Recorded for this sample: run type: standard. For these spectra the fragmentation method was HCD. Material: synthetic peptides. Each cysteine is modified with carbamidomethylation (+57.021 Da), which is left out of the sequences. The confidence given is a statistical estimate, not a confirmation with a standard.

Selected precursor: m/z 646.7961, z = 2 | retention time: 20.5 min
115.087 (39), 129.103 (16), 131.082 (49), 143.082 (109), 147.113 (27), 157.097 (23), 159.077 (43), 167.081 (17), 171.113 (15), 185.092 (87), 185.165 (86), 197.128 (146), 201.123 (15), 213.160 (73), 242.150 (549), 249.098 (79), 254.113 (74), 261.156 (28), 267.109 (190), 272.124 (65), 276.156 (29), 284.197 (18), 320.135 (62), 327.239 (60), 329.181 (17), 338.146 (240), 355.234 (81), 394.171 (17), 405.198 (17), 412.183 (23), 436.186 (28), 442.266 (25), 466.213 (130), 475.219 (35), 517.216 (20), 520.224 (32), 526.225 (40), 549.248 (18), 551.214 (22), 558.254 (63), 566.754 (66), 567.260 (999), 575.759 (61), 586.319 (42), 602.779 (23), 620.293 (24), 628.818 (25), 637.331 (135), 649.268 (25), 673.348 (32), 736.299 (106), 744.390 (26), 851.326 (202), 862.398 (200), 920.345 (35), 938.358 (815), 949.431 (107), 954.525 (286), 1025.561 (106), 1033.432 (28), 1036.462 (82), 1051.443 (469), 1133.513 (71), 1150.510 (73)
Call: AAVLSDSEDEEK, probability 99%
Calculated mass: 1291.5780 Da
Share of listed intensity explained: 46%
Backbone bonds with an ion: 10 of 11
Neutral mass: 1291.578 Da
Order taken from the database: none
Identified fragments: y8 at 938.358; b3 at 242.150; y9 at 1051.443; y7 at 851.326; b2 at 143.082; y6 at 736.299; internal-VL-CO at 185.165; b4 at 355.234; y10 at 1150.510; internal-VL at 213.160; y10-H2O++ at 566.754; y10++ at 575.759; a4 at 327.239; y9++ at 526.225; a2 at 115.087; y8-H2O at 920.345; y4 at 520.224; y2 at 276.156; y9-H2O at 1033.432; y1 at 147.113; b5 at 442.266; y5 at 649.268; y9-H2O++ at 517.216; internal-AVL at 284.197; y3 at 405.198; y1-H2O at 129.103; internal-AV at 171.113; internal-LS at 201.123
Probably co-isolated: EHAPLASPVENK [z=2] - y2 at 261.156; b2 at 267.109; b3 at 338.146; y5 at 586.319; y6 at 673.348; y7 at 744.390; y9 at 954.525; y10 at 1025.561